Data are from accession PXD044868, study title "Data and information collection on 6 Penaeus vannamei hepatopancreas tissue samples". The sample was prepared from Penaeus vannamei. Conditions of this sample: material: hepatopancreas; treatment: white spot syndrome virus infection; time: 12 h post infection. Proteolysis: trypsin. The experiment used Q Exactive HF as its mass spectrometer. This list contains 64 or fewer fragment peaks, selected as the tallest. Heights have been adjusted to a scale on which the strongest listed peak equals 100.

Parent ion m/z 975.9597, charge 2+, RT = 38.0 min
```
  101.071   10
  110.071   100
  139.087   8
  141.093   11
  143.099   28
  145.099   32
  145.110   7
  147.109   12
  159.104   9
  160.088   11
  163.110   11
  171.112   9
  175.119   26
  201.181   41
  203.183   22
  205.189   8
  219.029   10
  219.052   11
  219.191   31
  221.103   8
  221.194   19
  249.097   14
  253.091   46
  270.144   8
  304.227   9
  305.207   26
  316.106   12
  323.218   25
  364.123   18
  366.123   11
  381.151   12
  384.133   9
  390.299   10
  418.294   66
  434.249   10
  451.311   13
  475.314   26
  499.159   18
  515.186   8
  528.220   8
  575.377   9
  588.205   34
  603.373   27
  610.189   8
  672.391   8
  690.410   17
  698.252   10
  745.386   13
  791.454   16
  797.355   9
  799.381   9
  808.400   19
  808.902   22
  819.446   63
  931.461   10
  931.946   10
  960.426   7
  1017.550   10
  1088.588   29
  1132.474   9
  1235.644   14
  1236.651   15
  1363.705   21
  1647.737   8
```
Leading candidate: (itraq8)-LGQSEPTAFQHDMDA, confident, 99%
Elemental formula: C76[13C]7H127N22[15N]O29S; Monoisotopic mass: 1949.9096 Da; Error: -2.4 ppm; Source protein: transketolase (C7M84_021151, A0A423SA92); Location: 187-201; Protein's organism: Penaeus vannamei; Peptide ends: one end was not made by the enzyme
Ions assigned: immonium Q (101.071), immonium H (110.071), internal-HD (253.091), internal-PTA (270.144), internal-QHD (381.151), internal-HDM (384.133), a1 (390.299), b1 (418.294), b2 (475.314), internal-HDMD (499.159), internal-FQHD (528.220), a3 (575.377), y5 (588.205), b3 (603.373), b4-H2O (672.391), b4 (690.410), y6-H2O (698.252), a5 (791.454), b12++ (808.400), b12++ isotope (808.902), b5 (819.446), b7 (1017.550), b8 (1088.588), y10 (1132.474), b9 (1235.644), b9 isotope (1236.651), b10 (1363.705)